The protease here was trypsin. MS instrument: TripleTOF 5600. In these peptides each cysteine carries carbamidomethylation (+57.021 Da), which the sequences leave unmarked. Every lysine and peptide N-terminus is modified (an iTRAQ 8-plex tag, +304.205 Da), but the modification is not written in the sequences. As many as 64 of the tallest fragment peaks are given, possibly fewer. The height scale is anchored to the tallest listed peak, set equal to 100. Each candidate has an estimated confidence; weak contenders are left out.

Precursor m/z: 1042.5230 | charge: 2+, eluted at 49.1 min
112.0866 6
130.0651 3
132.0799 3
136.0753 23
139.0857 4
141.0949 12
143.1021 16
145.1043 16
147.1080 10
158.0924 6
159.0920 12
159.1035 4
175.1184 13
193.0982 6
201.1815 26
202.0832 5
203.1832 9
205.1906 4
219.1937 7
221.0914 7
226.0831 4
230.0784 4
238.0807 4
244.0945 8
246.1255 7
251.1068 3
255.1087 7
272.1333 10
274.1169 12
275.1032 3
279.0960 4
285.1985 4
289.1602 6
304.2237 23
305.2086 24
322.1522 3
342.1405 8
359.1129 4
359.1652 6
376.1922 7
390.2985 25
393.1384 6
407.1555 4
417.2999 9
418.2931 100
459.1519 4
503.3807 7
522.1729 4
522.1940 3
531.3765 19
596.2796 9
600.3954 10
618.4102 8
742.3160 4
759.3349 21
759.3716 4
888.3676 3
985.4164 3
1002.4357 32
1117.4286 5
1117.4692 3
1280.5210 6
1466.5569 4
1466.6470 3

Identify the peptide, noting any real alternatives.
LISWYDNEYGYSNR
Confidence in the match: 99%

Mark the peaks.
immonium R-NH3 112.0866, immonium Y 136.0753, y_1-NH3 158.0924, immonium W 159.0920, y_1 175.1184, YG-CO internal 193.0982, SN internal 202.0832, YG internal 221.0914, DN internal 230.0784, y_2-NH3 272.1333, SW internal 274.1169, YD internal 279.0960, y_2 289.1602, cleaved tag 305.2086, y_3-NH3 359.1652, y_3 376.1922, a_1 390.2985, YDN internal 393.1384, NEY internal 407.1555, b_1 418.2931, a_2 503.3807, b_2 531.3765, y_5 596.2796, b_3-H2O 600.3954, b_3 618.4102, y_6-NH3 742.3160, y_6 759.3349, y_7 888.3676, y_8-NH3 985.4164, y_8 1002.4357, y_9 1117.4692, y_10 1280.5210